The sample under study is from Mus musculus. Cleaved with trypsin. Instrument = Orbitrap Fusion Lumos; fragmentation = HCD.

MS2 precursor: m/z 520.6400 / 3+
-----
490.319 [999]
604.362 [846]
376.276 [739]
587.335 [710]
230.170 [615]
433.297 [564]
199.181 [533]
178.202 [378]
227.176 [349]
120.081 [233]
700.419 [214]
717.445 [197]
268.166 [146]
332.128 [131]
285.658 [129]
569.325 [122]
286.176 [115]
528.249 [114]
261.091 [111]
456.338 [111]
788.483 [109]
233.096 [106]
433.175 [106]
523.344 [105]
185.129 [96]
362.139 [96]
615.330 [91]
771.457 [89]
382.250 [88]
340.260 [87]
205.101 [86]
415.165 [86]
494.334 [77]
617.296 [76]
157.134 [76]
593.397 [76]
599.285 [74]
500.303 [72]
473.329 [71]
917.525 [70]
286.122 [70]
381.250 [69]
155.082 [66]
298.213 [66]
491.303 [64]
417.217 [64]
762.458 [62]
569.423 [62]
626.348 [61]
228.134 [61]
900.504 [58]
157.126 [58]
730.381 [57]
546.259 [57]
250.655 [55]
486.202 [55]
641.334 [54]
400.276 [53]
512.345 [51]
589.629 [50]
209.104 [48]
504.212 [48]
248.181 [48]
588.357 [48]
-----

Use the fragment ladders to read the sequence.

Charge 3+ and m/z 520.6400 put the neutral mass of the precursor at 1558.898 Da.

For the y series, read from the C-terminus and start from water plus a proton (19.018):
y1 376.276: +357.258 = K(+229.16)
y2 433.297: +57.021 = G
y3 490.319: +57.022 = G
y4 604.362: +114.043 = N
y5 717.445: +113.083 = L/I
y6 788.483: +71.038 = A
y7 917.525: +129.042 = E
Last y -> MH+ (whole peptide): 642.38 = a stretch of undetermined residues

With a proton (1.007) as the starting point, the b ladder from the N-terminus reads:
b2 227.176: +226.169 = maybe L/I + L/I
b3 340.260: +113.084 = L/I
b5 512.345: +172.085 = a gap that could be A + T

Joining the ladders at b 512.345 and y 917.525: 131.04 = M

Sequence with mass gaps: [gap 226.169]L[gap 172.085]MEALNGGK[TMT6plex]. L is written for L/I.

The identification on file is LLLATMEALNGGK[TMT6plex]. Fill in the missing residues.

226.169 Da is LL, whose residues add up to 226.168.
172.085 Da is AT, whose residues add up to 172.085.
The peptide's calculated mass is 1558.896 Da.

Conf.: 99%
What each peak is: y1 at 376.276; y2 at 433.297; y3 at 490.319; y4 at 604.362; y5 at 717.445; y6 at 788.483; y7 at 917.525; b2 at 227.176; b3 at 340.260; b5 at 512.345; y4-NH3 at 587.335; y5-NH3 at 700.419; y6-NH3 at 771.457; y7-NH3 at 900.504; b5-H2O at 494.334; a2 at 199.181; int(LA-CO) at 157.134; int(LA) at 185.129; int(TM-CO) at 205.101; int(LN) at 228.134; int(TM) at 233.096; int(ME) at 261.091; int(LAT-H2O) at 268.166; int(LAT) at 286.176; int(LLA) at 298.213; int(MEA) at 332.128; int(TME) at 362.139; int(LATM) at 417.217; int(ATME) at 433.175; intact tag at 230.170